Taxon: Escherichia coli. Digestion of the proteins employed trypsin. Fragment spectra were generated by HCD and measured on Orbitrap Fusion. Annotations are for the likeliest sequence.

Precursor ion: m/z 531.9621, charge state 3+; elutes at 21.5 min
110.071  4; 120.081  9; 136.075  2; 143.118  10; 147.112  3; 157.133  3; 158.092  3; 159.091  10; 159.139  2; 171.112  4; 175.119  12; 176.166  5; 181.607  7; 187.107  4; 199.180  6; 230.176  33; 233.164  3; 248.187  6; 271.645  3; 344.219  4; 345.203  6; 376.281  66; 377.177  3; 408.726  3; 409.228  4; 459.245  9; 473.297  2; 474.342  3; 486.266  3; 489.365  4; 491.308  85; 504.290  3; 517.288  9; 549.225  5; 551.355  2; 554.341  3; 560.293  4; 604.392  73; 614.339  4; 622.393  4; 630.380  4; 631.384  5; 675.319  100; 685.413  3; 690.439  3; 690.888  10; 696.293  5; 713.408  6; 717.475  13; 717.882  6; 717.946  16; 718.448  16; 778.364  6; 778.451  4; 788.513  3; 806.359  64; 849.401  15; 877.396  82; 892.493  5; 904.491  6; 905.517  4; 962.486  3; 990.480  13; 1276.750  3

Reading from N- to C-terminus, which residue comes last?
Lysine, symbol K.

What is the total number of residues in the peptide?
10 residues in total.

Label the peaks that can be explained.
344.219 b1+; 376.281 y1+; 459.245 b2+; 473.297 y2-H2O+; 491.308 y2+; 560.293 b3+; 604.392 y3+; 675.319 b4+; 717.475 y4+; 778.364 a5+; 788.513 y5+; 806.359 b5+; 849.401 a6+; 877.396 b6+; 962.486 a7+; 990.480 b7+

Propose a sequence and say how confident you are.
[TMT6plex]-NDTDMAIIDK[TMT6plex]
How sure: confident

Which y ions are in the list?
y1, y2, y3, y4 and y5.